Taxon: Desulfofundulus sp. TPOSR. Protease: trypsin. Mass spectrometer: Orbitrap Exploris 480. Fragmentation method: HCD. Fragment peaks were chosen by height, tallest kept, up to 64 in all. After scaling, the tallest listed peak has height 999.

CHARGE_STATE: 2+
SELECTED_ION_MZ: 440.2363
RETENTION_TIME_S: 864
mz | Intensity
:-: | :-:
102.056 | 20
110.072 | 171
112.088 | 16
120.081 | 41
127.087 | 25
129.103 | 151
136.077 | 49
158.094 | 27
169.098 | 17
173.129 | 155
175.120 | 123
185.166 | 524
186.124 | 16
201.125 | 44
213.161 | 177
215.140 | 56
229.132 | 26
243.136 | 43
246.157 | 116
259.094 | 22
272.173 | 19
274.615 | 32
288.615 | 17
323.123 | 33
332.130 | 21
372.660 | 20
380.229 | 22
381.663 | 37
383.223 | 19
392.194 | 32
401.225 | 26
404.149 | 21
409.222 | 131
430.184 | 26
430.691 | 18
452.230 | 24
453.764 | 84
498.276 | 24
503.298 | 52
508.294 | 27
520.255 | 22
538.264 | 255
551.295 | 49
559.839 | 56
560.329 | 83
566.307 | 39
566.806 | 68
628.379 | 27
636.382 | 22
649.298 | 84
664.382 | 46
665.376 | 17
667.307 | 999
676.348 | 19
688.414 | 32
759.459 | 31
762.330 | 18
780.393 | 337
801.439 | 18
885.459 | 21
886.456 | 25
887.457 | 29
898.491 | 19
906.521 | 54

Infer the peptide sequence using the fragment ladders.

Taking the precursor at m/z 440.2363 with its charge of 2+, we get a neutral mass of 878.458 Da.

y series, read from the C-terminus, starting from water plus a proton (19.018):
y1 175.120: +156.102 = R
y2 246.157: +71.037 = A
y3 409.222: +163.065 = Y
y4 538.264: +129.042 = E
y5 667.307: +129.043 = E
y6 780.393: +113.086 = L/I
From the final y ion to the full peptide (MH+): 99.07 = V

Matched to VLEEYAR, 878.450 Da calc. Telling L from I takes more than these masses.

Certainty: 0.99
Peak annotations: y5+ = 667.307; a2+ = 185.166; y6+ = 780.393; y4+ = 538.264; b2+ = 213.161; y3+ = 409.222; y1+ = 175.120; y2+ = 246.157; y5-H2O+ = 649.298; internal LE-CO = 215.140; Imm-Y = 136.077; internal LE = 243.136; y3-NH3+ = 392.194; y1-NH3+ = 158.094; y2-NH3+ = 229.132; y4-H2O+ = 520.255; internal EE = 259.094; Imm-E = 102.056; Imm-R-NH3 = 112.088
Looks chimeric with: HGEDHSVPPHLVNYR/4 at m/z 439.97, with y3+ = 452.230; y4+ = 551.295; y5+ = 664.382; y6+ = 801.439; y7+ = 898.491